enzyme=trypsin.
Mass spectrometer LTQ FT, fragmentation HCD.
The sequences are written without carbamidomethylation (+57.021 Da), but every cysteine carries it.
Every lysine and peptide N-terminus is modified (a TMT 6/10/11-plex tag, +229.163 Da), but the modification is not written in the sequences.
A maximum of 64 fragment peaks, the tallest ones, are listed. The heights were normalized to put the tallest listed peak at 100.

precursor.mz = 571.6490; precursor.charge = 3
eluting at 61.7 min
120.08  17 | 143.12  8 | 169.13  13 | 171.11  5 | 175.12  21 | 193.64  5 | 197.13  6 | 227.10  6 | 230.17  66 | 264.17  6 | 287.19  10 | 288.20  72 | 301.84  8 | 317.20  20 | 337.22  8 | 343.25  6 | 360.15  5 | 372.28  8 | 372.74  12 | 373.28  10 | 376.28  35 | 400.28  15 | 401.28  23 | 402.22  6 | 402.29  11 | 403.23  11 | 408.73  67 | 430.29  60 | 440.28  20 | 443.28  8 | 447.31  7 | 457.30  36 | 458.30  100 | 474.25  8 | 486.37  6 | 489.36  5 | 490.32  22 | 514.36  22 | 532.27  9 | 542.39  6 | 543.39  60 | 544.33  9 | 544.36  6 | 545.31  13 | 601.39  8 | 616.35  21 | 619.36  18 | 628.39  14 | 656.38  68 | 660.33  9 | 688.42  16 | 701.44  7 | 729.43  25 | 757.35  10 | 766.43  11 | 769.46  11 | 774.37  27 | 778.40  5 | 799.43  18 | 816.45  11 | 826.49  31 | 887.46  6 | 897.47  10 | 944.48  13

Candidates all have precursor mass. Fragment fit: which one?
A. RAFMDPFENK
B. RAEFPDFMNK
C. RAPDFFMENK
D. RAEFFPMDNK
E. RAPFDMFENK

Option E, RAPFDMFENK.

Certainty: probable
Peak identities: 120.08 F immonium, 193.64 b1++, 230.17 cleaved tag, 360.15 internal-PFD, 376.28 y1, 408.73 b5++, 440.28 b2-NH3, 474.25 b6++, 490.32 y2, 619.36 y3, 766.43 y4, 799.43 b5-NH3, 816.45 b5, 897.47 y5